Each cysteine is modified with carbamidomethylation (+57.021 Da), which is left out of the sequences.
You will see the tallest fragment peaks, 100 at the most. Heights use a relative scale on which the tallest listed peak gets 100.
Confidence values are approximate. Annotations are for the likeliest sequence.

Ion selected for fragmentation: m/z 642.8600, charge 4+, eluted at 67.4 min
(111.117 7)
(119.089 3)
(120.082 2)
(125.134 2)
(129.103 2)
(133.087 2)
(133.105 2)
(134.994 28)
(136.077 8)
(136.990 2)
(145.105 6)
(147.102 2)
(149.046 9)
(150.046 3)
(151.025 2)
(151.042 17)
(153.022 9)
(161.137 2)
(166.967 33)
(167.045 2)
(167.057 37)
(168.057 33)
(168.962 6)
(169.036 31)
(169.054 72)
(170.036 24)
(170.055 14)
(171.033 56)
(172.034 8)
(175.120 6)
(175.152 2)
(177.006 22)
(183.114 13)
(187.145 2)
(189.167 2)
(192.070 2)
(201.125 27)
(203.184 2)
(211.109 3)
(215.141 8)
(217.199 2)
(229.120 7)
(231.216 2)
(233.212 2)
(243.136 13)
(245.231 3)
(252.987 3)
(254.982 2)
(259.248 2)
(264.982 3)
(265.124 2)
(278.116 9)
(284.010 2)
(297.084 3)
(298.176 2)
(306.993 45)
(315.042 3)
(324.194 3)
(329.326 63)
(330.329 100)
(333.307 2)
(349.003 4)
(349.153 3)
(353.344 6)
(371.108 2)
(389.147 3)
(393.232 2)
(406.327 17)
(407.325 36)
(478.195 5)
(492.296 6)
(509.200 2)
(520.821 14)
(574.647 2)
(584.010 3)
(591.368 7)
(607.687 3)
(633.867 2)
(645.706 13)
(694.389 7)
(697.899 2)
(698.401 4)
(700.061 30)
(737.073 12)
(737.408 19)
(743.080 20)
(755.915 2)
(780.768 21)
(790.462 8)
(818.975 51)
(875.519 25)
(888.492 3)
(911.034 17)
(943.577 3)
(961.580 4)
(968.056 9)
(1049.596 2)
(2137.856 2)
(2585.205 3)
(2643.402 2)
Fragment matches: F immonium = 120.082 | Y immonium = 136.077 | y1 = 175.120 | a2 = 201.125 | b2-H2O = 211.109 | b2 = 229.120 | b3-H2O = 324.194 | int(YNA) = 349.153 | y3 = 393.232 | int(EYNA) = 478.195 | y4 = 492.296 | y16+++ = 584.010 | y5 = 591.368 | y17+++ = 607.687 | y18+++ = 645.706 | y12++ = 697.899 | y12++ 13C = 698.401 | y19+++ = 700.061 | y20+++ = 743.080 | y21+++ = 780.768 | y14++ = 790.462 | y15++ = 818.975 | y16++ = 875.519 | y17++ = 911.034 | y9-H2O = 943.577 | y9 = 961.580 | y18++ = 968.056 | y19++ = 1049.596
Top hit: EVLEYNAIGGKYNRGLTVVVAFR (99%)
Chemical formula: C117H186N32O33
Calculated mass: 2567.3860 Da
Explained intensity: 25%
Measured neutral mass: 2567.411 Da

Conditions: The sample was taken from Homo sapiens. Digestion was done with trypsin. MS/MS fragmentation: HCD.